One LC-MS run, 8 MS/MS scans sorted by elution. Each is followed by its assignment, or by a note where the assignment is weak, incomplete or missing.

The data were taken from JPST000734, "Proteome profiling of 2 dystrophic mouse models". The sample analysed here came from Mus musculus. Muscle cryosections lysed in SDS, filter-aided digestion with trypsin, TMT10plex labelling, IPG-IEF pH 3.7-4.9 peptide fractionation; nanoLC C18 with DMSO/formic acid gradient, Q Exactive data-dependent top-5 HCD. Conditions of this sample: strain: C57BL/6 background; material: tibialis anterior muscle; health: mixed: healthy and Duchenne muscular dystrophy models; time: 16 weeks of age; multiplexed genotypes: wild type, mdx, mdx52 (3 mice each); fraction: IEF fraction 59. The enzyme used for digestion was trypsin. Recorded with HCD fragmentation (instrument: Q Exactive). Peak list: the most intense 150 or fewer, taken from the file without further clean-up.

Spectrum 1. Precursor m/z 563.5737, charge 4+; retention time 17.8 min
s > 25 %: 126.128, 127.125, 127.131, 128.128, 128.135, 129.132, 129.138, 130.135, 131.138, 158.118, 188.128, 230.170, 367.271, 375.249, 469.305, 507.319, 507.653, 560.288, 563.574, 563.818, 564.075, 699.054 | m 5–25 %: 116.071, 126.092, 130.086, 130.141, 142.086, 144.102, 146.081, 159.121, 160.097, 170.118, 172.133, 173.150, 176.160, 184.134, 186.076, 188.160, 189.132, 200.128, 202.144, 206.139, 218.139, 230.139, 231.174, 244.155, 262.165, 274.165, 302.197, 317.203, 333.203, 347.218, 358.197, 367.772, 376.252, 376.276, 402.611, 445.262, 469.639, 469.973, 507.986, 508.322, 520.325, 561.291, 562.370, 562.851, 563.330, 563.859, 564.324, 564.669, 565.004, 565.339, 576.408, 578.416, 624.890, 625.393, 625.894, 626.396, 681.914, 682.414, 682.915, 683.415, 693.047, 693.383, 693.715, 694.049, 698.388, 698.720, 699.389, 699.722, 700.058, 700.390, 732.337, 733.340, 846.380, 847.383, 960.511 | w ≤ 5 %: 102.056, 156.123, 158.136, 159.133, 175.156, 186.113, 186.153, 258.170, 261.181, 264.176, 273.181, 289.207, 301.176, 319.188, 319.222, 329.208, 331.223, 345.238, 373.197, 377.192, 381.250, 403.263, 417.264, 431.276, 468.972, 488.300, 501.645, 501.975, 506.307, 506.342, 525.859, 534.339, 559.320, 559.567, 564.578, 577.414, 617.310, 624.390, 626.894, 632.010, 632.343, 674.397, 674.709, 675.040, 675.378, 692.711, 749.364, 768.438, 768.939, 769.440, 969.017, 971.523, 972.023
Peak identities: 376.276 [y1 +K[TMT6plex]]; 367.271 [y2^2+ +K[TMT6plex]]; 402.611 [y4^3+ +K[TMT6plex]D]; 469.305 [y6^3+ +AE]; 507.319 [y7^3+ +N]; 317.203 [b1 +[TMT6plex]-S]; 445.262 [b2 +Q]; 560.288 [b3 +D]; 617.310 [b4 +G]; 732.337 [b5 +N[Deamidated]]; 846.380 [b6 +N]; 289.207 [a1]; 417.264 [a2]; 559.320 [parent-NH3^4+]; 563.574 [parent^4+]; 102.056 [immonium E]; 230.170 [intact tag]; 126.128 [tag reporter]; 127.125 [tag reporter]; 127.131 [tag reporter]; 128.128 [tag reporter]; 128.135 [tag reporter]; 129.132 [tag reporter]; 129.138 [tag reporter]; 130.135 [tag reporter]; 130.141 [tag reporter]; 131.138 [tag reporter]; 231.174 [intact tag 13C]; 367.772 [y2^2+ 13C]; 469.639 [y6^3+ 13C]; 469.973 [y6^3+ 13C2]; 507.653 [y7^3+ 13C]; 507.986 [y7^3+ 13C2]; 508.322 [y7^3+ 13C3]; 559.567 [parent-NH3^4+ 13C]; 561.291 [b3 13C]; 733.340 [b5 13C]; 847.383 [b6 13C]
Candidate: [TMT6plex]-SQDGN[Deamidated]NAEK[TMT6plex]DK[TMT6plex]K[TMT6plex] (0.95)
Formula: C84[13C]16H167N21[15N]4O32 | Matched intensity: 47% | Order not shown by the fragments: A7-E8, K9-D10

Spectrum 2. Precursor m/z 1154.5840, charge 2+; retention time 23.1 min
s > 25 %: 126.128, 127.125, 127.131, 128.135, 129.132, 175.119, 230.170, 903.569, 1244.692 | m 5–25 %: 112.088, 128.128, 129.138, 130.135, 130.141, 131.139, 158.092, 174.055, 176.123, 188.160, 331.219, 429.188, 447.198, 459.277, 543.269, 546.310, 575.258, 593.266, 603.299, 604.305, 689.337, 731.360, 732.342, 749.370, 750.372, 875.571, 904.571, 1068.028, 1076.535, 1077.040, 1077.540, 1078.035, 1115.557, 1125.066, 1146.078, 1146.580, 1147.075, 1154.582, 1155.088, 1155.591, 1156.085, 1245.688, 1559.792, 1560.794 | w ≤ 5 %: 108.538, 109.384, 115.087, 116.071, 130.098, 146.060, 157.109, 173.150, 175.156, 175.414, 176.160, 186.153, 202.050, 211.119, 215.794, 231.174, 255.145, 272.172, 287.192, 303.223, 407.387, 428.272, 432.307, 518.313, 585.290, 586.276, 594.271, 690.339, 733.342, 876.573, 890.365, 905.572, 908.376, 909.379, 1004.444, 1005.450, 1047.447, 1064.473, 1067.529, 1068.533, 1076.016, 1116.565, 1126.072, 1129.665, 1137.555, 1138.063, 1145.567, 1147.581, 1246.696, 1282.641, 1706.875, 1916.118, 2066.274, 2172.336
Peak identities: 175.119 [y1 +R]; 749.370 [y5]; 1064.473 [y8 +EAD]; 331.219 [b1 +[TMT6plex]-T]; 459.277 [b2 +Q]; 546.310 [b3 +S]; 903.569 [b4 +K[TMT6plex]]; 1129.665 [b6 +PE]; 1244.692 [b7 +D]; 1559.792 [b10 +EAD]; 1067.529 [b14^2+]; 157.109 [y1-H2O]; 158.092 [y1-NH3]; 603.299 [y4-NH3]; 731.360 [y5-H2O]; 732.342 [y5-NH3]; 1047.447 [y8-NH3]; 303.223 [a1]; 518.313 [a3]; 875.571 [a4]; 1146.078 [parent-NH3^2+]; 1154.582 [parent^2+]; 575.258 [int EW[Dioxidation]AR]; 112.088 [immonium R-NH3]; 230.170 [intact tag]; 126.128 [tag reporter]; 127.125 [tag reporter]; 127.131 [tag reporter]; 128.128 [tag reporter]; 128.135 [tag reporter]; 129.132 [tag reporter]; 129.138 [tag reporter]; 130.135 [tag reporter]; 130.141 [tag reporter]; 131.139 [tag reporter]; 176.123 [y1 13C]; 231.174 [intact tag 13C]; 604.305 [y4-NH3 13C]; 733.342 [y5-NH3 13C]; 750.372 [y5 13C]; 876.573 [a4 13C]; 904.571 [b4 13C]; 905.572 [b4 13C2]; 1146.580 [parent-NH3^2+ 13C]; 1147.075 [parent-NH3^2+ 13C2]; 1147.581 [parent-NH3^2+ 13C3]; 1155.088 [parent^2+ 13C]; 1155.591 [parent^2+ 13C2]; 1156.085 [parent^2+ 13C3]; 1245.688 [b7 13C]; 1246.696 [b7 13C2]; 1560.794 [b10 13C]
Candidate: [TMT6plex]-TQSK[TMT6plex]PEDEADEW[Dioxidation]ARR (0.75) or anything else (0.25)

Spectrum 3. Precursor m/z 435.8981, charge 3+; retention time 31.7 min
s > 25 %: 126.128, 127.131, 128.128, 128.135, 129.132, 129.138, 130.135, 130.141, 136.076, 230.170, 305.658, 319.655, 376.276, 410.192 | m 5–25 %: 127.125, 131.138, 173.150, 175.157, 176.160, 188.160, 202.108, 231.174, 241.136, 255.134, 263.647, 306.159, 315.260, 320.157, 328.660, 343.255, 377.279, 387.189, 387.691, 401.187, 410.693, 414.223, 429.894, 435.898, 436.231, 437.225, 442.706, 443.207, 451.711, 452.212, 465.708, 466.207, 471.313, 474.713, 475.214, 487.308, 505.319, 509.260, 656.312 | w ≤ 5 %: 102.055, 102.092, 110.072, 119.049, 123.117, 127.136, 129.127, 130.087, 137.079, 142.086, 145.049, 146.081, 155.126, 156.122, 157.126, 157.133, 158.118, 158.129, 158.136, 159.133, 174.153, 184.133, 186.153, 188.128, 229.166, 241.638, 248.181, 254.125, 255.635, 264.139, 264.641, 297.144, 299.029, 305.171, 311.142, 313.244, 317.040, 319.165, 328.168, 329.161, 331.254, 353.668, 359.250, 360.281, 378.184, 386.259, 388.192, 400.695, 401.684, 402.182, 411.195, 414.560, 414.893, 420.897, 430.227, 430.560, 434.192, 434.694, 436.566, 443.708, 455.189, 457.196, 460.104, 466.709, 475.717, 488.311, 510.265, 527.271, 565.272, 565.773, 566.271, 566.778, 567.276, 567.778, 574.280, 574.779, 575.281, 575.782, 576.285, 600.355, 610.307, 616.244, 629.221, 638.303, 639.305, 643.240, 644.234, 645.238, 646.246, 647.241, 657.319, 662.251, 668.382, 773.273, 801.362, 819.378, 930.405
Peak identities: no assignments
Candidate: no peptide assigned

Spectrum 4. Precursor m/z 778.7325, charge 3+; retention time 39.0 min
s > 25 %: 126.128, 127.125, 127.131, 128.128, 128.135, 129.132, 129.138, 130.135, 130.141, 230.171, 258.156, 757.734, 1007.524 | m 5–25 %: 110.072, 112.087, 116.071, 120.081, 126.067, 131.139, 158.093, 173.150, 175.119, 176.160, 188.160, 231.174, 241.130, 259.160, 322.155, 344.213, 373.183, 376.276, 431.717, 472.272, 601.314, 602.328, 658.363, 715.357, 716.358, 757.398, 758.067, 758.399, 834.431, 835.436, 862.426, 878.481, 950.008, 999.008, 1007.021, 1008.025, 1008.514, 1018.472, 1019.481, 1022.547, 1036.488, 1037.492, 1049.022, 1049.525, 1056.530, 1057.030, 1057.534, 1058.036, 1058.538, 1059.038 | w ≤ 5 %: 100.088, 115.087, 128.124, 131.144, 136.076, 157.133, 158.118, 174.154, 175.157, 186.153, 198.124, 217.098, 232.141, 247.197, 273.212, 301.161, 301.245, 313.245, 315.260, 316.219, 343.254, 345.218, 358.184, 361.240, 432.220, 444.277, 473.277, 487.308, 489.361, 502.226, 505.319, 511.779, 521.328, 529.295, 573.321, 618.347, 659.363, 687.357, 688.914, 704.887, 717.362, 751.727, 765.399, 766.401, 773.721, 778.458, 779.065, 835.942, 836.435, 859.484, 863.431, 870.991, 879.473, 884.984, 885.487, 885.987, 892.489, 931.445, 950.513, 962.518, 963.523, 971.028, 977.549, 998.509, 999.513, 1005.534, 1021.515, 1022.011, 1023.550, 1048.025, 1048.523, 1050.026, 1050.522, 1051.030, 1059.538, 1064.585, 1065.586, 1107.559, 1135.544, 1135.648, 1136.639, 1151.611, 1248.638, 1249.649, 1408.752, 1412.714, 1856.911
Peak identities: 175.119 [y1 +R]; 322.155 [y2 +M[Oxidation]]; 344.213 [b1 +[TMT6plex]-N]; 472.272 [b2 +Q]; 601.314 [b3 +E]; 715.357 [b4 +N]; 862.426 [b5 +F]; 1036.488 [b7 +SS]; 1248.638 [b9 +VL]; 884.984 [b11^2+ +YK[TMT6plex]]; 1007.021 [b13^2+ +EN[Deamidated]]; 158.093 [y1-NH3]; 258.156 [y2-CH4SO]; 373.183 [y3-CH4SO]; 502.226 [y4-CH4SO]; 859.484 [y5-CH4SO]; 1022.547 [y6-CH4SO]; 931.445 [b6-H2O]; 1018.472 [b7-H2O]; 998.509 [b13-NH3^2+]; 316.219 [a1]; 444.277 [a2]; 573.321 [a3]; 834.431 [a5]; 757.398 [parent-CH4SO^3+]; 765.399 [int YK[TMT6plex]EN[Deamidated]]; 112.087 [immonium R-NH3]; 120.081 [immonium F]; 136.076 [immonium Y]; 230.171 [intact tag]; 126.128 [tag reporter]; 127.125 [tag reporter]; 127.131 [tag reporter]; 128.124 [tag reporter]; 128.128 [tag reporter]; 128.135 [tag reporter]; 129.132 [tag reporter]; 129.138 [tag reporter]; 130.135 [tag reporter]; 130.141 [tag reporter]; 131.139 [tag reporter]; 131.144 [tag reporter]; 231.174 [intact tag 13C]; 259.160 [y2-CH4SO 13C]; 345.218 [b1 13C]; 473.277 [b2 13C]; 716.358 [b4 13C]; 717.362 [b4 13C2]; 757.734 [parent-CH4SO^3+ 13C]; 758.067 [parent-CH4SO^3+ 13C2]; 758.399 [parent-CH4SO^3+ 13C3]; 766.401 [int YK[TMT6plex]EN[Deamidated] 13C]; 835.436 [a5 13C]; 836.435 [a5 13C2]; 863.431 [b5 13C]; 885.487 [b11^2+ 13C]; 885.987 [b11^2+ 13C2]; 999.008 [b13-NH3^2+ 13C]; 999.513 [b13-NH3^2+ 13C2]; 1007.524 [b13^2+ 13C]; 1008.025 [b13^2+ 13C2]; 1019.481 [b7-H2O 13C]; 1023.550 [y6-CH4SO 13C]; 1037.492 [b7 13C]; 1249.649 [b9 13C]
Candidate: [TMT6plex]-NQENFSSVLYK[TMT6plex]EN[Deamidated]M[Oxidation]R (0.90)
Formula: C95[13C]8H162N24[15N]2O33S | Matched intensity: 77% | Order not shown by the fragments: V8-L9, Y10-K11, E12-N13

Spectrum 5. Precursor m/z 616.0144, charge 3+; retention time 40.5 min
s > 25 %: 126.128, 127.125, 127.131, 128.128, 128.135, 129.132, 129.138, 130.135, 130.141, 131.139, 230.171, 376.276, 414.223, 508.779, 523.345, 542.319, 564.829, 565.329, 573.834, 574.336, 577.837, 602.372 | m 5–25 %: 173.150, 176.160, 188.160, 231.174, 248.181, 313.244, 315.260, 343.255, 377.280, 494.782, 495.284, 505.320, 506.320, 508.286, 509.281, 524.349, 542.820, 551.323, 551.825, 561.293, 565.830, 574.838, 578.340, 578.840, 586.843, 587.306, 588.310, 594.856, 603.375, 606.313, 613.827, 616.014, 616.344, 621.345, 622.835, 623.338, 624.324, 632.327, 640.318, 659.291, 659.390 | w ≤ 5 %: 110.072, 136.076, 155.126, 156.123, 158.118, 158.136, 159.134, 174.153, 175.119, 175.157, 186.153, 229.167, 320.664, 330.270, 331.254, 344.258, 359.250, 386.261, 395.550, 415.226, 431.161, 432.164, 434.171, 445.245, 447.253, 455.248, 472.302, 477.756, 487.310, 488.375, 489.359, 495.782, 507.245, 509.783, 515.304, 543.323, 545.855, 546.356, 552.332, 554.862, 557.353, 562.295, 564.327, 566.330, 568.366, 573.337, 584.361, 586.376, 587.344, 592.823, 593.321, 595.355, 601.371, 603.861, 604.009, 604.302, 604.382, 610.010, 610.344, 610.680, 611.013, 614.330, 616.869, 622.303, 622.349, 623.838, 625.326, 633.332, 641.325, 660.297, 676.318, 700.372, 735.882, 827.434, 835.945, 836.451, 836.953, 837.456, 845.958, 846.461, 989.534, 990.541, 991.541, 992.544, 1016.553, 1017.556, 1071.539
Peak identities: 376.276 [y1 +K[TMT6plex]]; 505.320 [y2 +E]; 602.372 [y3 +P]; 343.255 [b1 +[TMT6plex]-L]; 506.320 [b2 +Y]; 659.291 [b3 +D[Cation:Ca]]; 1016.553 [b4 +K[TMT6plex]]; 508.779 [b4^2+]; 622.835 [b6^2+ +ID]; 735.882 [b8^2+ +PE]; 359.250 [y1-NH3]; 487.310 [y2-H2O]; 584.361 [y3-H2O]; 700.372 [y4-NH3]; 613.827 [b6-H2O^2+]; 315.260 [a1]; 610.010 [parent-H2O^3+]; 616.014 [parent^3+]; 586.376 [int K[TMT6plex]ID]; 624.324 [int D[Cation:Ca]K[TMT6plex]I]; 136.076 [immonium Y]; 230.171 [intact tag]; 126.128 [tag reporter]; 127.125 [tag reporter]; 127.131 [tag reporter]; 128.128 [tag reporter]; 128.135 [tag reporter]; 129.132 [tag reporter]; 129.138 [tag reporter]; 130.135 [tag reporter]; 130.141 [tag reporter]; 131.139 [tag reporter]; 231.174 [intact tag 13C]; 344.258 [b1 13C]; 377.280 [y1 13C]; 509.281 [b4^2+ 13C]; 509.783 [b4^2+ 13C2]; 603.375 [y3 13C]; 610.344 [parent-H2O^3+ 13C]; 610.680 [parent-H2O^3+ 13C2]; 611.013 [parent-H2O^3+ 13C3]; 614.330 [b6-H2O^2+ 13C]; 616.344 [parent^3+ 13C]; 623.338 [b6^2+ 13C]; 623.838 [b6^2+ 13C2]; 625.326 [int D[Cation:Ca]K[TMT6plex]I 13C]; 660.297 [b3 13C]; 1017.556 [b4 13C]
Candidate: [TMT6plex]-LYDK[TMT6plex]IDPEK[TMT6plex] + a calcium ion in place of two protons (+37.947 Da) (site open) (0.90)

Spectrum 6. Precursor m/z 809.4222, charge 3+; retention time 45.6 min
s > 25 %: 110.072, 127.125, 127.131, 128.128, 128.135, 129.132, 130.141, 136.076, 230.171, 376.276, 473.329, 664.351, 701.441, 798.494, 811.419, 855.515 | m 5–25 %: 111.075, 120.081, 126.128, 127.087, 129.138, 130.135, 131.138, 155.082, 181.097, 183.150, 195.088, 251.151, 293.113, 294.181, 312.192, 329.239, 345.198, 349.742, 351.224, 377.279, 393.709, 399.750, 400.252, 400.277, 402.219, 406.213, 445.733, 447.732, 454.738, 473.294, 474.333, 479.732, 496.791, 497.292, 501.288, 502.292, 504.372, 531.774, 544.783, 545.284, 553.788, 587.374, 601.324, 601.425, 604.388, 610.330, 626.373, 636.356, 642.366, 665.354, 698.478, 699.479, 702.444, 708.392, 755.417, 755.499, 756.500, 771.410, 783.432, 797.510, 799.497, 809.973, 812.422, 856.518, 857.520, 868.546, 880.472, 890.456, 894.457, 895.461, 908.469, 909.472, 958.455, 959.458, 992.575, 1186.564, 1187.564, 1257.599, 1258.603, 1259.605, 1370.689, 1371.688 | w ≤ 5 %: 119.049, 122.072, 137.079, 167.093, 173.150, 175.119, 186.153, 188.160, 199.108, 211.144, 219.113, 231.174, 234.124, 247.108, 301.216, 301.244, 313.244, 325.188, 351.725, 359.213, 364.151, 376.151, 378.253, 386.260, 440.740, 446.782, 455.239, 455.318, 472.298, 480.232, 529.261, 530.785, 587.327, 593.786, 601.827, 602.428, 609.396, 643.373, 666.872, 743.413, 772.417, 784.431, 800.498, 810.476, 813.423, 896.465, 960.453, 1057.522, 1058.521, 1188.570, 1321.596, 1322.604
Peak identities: 376.276 [y1 +K[TMT6plex]]; 604.388 [y2 +K[Succinyl]]; 701.441 [y3 +P]; 351.224 [y3^2+]; 798.494 [y4 +P]; 399.750 [y4^2+]; 855.515 [y5 +G]; 992.575 [y6 +H]; 496.791 [y6^2+]; 345.198 [b1 +[TMT6plex]-D]; 402.219 [b2 +G]; 501.288 [b3 +V]; 664.351 [b4 +Y]; 811.419 [b5 +F]; 958.455 [b6 +M[Oxidation]]; 1321.596 [b9 +YEA]; 294.181 [y2-NH3^2+]; 894.457 [b6-CH4SO]; 1057.522 [b7-CH4SO]; 1186.564 [b8-CH4SO]; 1257.599 [b9-CH4SO]; 1370.689 [b10-CH4SO]; 473.294 [a3]; 636.356 [a4]; 127.087 [int GP-CO]; 155.082 [int GP]; 167.093 [int HG-CO]; 195.088 [int HG]; 251.151 [int LH]; 293.113 [int YE]; 364.151 [int YEA]; 110.072 [immonium H]; 120.081 [immonium F]; 136.076 [immonium Y]; 230.171 [intact tag]; 126.128 [tag reporter]; 127.125 [tag reporter]; 127.131 [tag reporter]; 128.128 [tag reporter]; 128.135 [tag reporter]; 129.132 [tag reporter]; 129.138 [tag reporter]; 130.135 [tag reporter]; 130.141 [tag reporter]; 131.138 [tag reporter]; 111.075 [immonium H 13C]; 137.079 [immonium Y 13C]; 231.174 [intact tag 13C]; 351.725 [y3^2+ 13C]; 377.279 [y1 13C]; 400.252 [y4^2+ 13C]; 497.292 [y6^2+ 13C]; 502.292 [b3 13C]; 665.354 [b4 13C]; 702.444 [y3 13C]; 799.497 [y4 13C]; 800.498 [y4 13C2]; 812.422 [b5 13C]; 813.423 [b5 13C2]; 856.518 [y5 13C]; 857.520 [y5 13C2]; 895.461 [b6-CH4SO 13C]; 896.465 [b6-CH4SO 13C2]; 959.458 [b6 13C]; 960.453 [b6 13C2]; 1058.521 [b7-CH4SO 13C]; 1187.564 [b8-CH4SO 13C]; 1188.570 [b8-CH4SO 13C2]; 1258.603 [b9-CH4SO 13C]; 1259.605 [b9-CH4SO 13C2]; 1322.604 [b9 13C]; 1371.688 [b10-CH4SO 13C]
Candidate: [TMT6plex]-DGVYFM[Oxidation]YEALHGPPK[Succinyl]K[TMT6plex] (0.85) or anything else (0.15)
Formula: C107[13C]8H170N22[15N]2O31S | Matched intensity: 66% | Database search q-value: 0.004 | Order not shown by the fragments: Y7-A9

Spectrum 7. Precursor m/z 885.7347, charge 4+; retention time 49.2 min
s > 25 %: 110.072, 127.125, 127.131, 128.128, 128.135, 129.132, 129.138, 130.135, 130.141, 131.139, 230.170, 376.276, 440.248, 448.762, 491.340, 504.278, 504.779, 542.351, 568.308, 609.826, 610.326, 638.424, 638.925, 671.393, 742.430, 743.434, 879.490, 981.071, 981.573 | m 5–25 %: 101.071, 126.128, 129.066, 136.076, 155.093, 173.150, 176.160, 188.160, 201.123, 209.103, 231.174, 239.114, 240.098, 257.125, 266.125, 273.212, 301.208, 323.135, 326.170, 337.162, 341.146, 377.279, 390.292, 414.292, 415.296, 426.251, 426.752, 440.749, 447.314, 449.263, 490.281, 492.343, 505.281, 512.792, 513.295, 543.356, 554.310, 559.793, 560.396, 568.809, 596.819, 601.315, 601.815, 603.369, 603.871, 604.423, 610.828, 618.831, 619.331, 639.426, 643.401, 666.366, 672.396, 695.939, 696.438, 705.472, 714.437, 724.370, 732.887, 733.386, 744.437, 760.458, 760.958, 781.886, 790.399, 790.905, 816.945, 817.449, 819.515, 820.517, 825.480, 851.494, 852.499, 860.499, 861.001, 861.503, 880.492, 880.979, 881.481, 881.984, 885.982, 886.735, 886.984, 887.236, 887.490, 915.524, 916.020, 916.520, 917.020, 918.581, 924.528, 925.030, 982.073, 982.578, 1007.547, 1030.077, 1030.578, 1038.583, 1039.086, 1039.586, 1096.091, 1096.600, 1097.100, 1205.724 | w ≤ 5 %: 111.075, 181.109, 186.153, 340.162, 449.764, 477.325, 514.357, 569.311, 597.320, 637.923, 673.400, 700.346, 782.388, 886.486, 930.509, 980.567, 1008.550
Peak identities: no assignments
Candidate: unidentified

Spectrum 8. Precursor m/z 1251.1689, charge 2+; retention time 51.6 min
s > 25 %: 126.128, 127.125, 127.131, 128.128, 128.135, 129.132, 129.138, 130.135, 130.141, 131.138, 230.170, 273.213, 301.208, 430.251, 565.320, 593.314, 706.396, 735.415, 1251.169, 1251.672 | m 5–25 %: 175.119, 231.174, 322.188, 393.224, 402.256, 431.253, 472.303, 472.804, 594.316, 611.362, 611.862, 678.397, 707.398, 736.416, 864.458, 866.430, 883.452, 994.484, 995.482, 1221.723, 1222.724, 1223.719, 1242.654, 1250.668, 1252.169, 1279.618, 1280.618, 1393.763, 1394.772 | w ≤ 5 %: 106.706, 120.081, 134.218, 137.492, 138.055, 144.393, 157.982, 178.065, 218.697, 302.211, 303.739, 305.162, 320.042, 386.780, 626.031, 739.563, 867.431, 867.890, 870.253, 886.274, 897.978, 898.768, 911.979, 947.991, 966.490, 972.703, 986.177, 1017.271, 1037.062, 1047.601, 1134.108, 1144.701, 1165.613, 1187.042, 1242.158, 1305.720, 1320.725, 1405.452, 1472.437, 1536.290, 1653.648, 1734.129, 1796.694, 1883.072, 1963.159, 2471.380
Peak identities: 175.119 [y1 +R]; 322.188 [y2 +F]; 393.224 [y3 +A]; 678.397 [y6 +ALT]; 735.415 [y7 +G]; 864.458 [y8 +E]; 1221.723 [y9 +K[TMT6plex]]; 611.362 [y9^2+]; 1393.763 [y11 +GD]; 897.978 [y14^2+ +C[Carbamidomethyl]QI]; 301.208 [b1 +[TMT6plex]-A]; 430.251 [b2 +E]; 593.314 [b3 +Y]; 706.396 [b4 +L]; 866.430 [b5 +C[Carbamidomethyl]]; 994.484 [b6 +Q]; 1279.618 [b9 +IGD]; 911.979 [b12^2+ +K[TMT6plex]EG]; 305.162 [y2-NH3]; 273.213 [a1]; 402.256 [a2]; 565.320 [a3]; 966.490 [a6]; 1242.158 [parent-NH3^2+]; 1250.668 [parent^2+]; 120.081 [immonium F]; 230.170 [intact tag]; 126.128 [tag reporter]; 127.125 [tag reporter]; 127.131 [tag reporter]; 128.128 [tag reporter]; 128.135 [tag reporter]; 129.132 [tag reporter]; 129.138 [tag reporter]; 130.135 [tag reporter]; 130.141 [tag reporter]; 131.138 [tag reporter]; 231.174 [intact tag 13C]; 302.211 [b1 13C]; 431.253 [b2 13C]; 594.316 [b3 13C]; 611.862 [y9^2+ 13C]; 707.398 [b4 13C]; 736.416 [y7 13C]; 867.431 [b5 13C]; 995.482 [b6 13C]; 1222.724 [y9 13C]; 1223.719 [y9 13C2]; 1242.654 [parent-NH3^2+ 13C]; 1251.169 [parent^2+ 13C]; 1251.672 [parent^2+ 13C2]; 1252.169 [parent^2+ 13C3]; 1280.618 [b9 13C]; 1394.772 [y11 13C]
Candidate: [TMT6plex]-AEYLC[Carbamidomethyl]QIGDK[TMT6plex]EGALTAFR isolated at M+1 (0.99)
Formula: C105[13C]8H180N26[15N]2O33S | Matched intensity: 88% | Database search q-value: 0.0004 | Order not shown by the fragments: G8-D9, A13-T15